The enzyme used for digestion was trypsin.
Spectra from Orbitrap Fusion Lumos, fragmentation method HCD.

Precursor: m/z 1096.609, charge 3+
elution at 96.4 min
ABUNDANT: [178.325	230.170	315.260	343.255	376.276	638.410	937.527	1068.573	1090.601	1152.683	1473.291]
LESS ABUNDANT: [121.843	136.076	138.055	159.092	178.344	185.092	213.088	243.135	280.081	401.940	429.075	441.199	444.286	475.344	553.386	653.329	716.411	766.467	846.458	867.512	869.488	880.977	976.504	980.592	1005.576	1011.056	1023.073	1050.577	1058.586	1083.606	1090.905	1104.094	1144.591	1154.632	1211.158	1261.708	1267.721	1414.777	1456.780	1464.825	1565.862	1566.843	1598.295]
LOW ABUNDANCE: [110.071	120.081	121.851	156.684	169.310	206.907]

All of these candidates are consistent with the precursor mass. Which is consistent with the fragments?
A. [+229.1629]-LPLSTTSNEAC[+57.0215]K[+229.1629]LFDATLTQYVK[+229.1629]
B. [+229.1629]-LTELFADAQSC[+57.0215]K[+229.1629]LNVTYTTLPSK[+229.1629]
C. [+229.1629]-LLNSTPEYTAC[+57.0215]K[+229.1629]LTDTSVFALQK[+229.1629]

Answer: A
Number of matched b and y ions: 21 for A, 5 for B and 4 for C.

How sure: 0.99
Fragment annotation:
ion	m/z
imm F	120.08
imm Y	136.08
cleaved tag	230.17
a(1)	315.26
b(1)	343.26
y(1)	376.28
y(2)	475.34
b(3)	553.39
y(3)	638.41
y(4)	766.47
y(5)	867.51
b(12)++	880.98
b(13)++	937.53
y(6)	980.59
b(14)++	1011.06
y(13)++	1023.07
y(14)++	1058.59
b(15)++	1068.57
precursor-H2O+++	1090.60
b(16)++	1104.09
y(8)	1152.68
b(18)++	1211.16
y(9)	1267.72
y(10)	1414.78
b(22)++	1456.78
y(22)++	1473.29